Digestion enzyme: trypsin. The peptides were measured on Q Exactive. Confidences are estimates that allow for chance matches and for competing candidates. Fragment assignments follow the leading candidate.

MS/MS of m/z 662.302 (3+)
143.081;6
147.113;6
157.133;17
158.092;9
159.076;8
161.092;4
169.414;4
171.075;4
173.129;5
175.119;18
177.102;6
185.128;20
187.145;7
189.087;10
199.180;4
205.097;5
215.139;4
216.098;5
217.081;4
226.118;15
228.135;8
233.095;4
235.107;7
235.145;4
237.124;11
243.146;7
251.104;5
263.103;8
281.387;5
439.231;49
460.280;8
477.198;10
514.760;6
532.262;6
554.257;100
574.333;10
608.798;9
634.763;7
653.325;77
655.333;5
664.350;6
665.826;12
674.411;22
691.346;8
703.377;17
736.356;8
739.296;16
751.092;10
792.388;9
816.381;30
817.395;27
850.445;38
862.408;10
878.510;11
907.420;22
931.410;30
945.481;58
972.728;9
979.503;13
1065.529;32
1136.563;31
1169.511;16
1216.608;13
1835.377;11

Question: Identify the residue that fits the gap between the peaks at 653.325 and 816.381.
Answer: The gap is 163.056, which matches tyrosine (Y), residue mass 163.063.

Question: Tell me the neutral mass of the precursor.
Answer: First m/z − 1.00728, then × 3: 1983.884 Da.

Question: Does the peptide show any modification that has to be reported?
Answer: No, there is none to report.

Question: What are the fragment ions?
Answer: y1 +R (175.119); y3 +TY (439.231); y4 +D (554.257); y5 +V (653.325); y6 +Y (816.381); y7 +D (931.410); b2 +ST (189.087); b6 (691.346); b7 +T (792.388); b8 +D (907.420); b10 +FD (1169.511); y1-NH3 (158.092); b2-H2O (171.075); a2 (161.092); int PYTD (477.198); int PYTDFD (739.296)

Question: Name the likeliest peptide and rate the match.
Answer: STNKPYTDFDYVDTYR (99%)
Apparently also in the isolation window: ALASQFETLANR/2 at m/z 660.85, with b2 (185.128); y5 (574.333); y6 (703.377); y7 (850.445); y9 (1065.529); y10 (1136.563)